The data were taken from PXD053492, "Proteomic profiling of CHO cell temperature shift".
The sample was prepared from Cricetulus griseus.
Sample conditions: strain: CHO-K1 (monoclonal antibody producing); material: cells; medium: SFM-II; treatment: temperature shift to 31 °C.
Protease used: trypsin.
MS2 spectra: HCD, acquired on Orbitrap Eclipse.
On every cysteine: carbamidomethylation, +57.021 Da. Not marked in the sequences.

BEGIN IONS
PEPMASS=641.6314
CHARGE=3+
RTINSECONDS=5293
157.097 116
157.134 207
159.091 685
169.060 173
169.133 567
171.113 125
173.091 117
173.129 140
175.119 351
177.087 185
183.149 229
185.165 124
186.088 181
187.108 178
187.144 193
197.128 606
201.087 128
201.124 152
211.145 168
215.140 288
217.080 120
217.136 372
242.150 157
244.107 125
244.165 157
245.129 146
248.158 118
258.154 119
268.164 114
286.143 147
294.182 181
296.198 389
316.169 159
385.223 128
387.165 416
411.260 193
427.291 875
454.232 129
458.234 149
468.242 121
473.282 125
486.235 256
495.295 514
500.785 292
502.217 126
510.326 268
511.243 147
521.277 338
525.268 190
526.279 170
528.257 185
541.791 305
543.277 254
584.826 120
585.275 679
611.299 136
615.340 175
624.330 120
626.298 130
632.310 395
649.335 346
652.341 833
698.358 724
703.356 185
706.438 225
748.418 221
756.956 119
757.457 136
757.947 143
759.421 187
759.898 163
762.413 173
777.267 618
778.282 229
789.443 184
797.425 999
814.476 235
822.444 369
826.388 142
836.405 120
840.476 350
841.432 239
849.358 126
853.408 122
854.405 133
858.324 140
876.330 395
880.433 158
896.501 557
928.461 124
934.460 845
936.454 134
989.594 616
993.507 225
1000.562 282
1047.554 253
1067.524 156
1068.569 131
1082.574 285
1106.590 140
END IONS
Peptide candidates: {"SPTESCDVLGDIQTCIK": "almost certain"}
Chemical formula: C78H131N21O31S2
Calculated monoisotopic mass: 1921.8761 Da
Bond coverage: 8 of 16
Measured neutral mass: 1921.872 Da
Residues whose order the peaks leave open: S1-T3, E4-S5, C6-D7, G10-D11, T14-K17
Matched peaks: 157.10 -> a2, 286.14 -> b3, 316.17 -> y5-H2O(2+), 502.22 -> b5, 521.28 -> y4, 632.31 -> y5-NH3, 649.34 -> y5, 762.41 -> y6, 777.27 -> b7, 858.32 -> b8-H2O, 876.33 -> b8, 934.46 -> y8, 1047.55 -> y9